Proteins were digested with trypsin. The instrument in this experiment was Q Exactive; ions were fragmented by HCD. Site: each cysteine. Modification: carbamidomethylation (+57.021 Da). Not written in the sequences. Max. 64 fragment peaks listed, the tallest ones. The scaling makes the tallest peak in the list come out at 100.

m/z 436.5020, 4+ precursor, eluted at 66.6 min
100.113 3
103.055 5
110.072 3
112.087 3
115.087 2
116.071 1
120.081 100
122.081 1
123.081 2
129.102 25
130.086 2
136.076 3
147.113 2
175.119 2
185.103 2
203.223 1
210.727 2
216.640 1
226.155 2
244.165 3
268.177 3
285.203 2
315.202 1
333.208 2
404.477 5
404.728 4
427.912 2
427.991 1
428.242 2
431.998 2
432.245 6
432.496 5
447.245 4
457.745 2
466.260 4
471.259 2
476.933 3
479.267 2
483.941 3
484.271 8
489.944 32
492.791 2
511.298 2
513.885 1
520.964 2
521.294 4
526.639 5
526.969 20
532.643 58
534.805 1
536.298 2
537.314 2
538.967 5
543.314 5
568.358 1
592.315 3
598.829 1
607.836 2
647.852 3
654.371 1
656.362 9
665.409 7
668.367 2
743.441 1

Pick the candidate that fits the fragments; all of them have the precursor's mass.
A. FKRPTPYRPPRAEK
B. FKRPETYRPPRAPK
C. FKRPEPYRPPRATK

Option B.

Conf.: 99%
What each peak is:
- 120.081: Imm-F
- 532.643: y13+++
- 489.944: y12+++
- 129.102: y1-H2O
- 656.362: y11++
- 665.409: y6
- 432.245: parent-NH3++++
- 432.496: parent-NH3++++ isotope
- 543.314: y9++
- 136.076: Imm-Y
- 647.852: y11-NH3++
- 244.165: y2
- 112.087: Imm-R-NH3
- 476.933: b11+++
- 285.203: internal KR
- 333.208: y6++
- 607.836: y10++
- 147.113: y1
- 431.998: parent-H2O++++
- 130.086: y1-NH3
- 511.298: internal KRPE
- 492.791: y8++
- 226.155: y2-H2O
- 216.640: b3++
- 315.202: y3
- 534.805: y9-NH3++
- 568.358: y5
- 598.829: y10-H2O++